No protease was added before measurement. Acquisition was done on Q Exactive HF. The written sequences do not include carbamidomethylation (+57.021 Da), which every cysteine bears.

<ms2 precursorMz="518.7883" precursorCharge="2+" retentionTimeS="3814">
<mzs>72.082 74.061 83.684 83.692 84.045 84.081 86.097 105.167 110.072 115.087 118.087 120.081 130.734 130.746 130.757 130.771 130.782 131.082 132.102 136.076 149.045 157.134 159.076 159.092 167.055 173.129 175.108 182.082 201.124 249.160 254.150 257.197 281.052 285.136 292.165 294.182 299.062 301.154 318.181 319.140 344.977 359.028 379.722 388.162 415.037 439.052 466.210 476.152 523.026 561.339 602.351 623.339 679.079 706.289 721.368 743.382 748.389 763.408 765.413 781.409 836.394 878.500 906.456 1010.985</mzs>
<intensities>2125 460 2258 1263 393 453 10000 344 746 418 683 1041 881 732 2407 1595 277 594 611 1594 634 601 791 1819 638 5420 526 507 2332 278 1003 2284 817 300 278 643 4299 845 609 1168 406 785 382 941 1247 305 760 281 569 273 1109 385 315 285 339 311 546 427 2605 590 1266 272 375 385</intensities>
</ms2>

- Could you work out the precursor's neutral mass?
  (m/z − 1.00728) × 2 = 1035.562 Da.

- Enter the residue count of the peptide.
  9 residues long.

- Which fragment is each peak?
  imm. K-17 84.081 | imm. L/I 86.097 | a2 131.082 | y1 132.102 | imm. Y 136.076 | b2 159.076 | b3-18 254.150 | y5 602.351 | y6-17 748.389 | y6 765.413 | y7 878.500

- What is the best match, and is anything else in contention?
  1) ASIYKLDNL [near certain, 98%]

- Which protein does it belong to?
  Transketolase (TKT, P29401), residues 170 to 178.

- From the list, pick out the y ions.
  y1, y5, y6 and y7.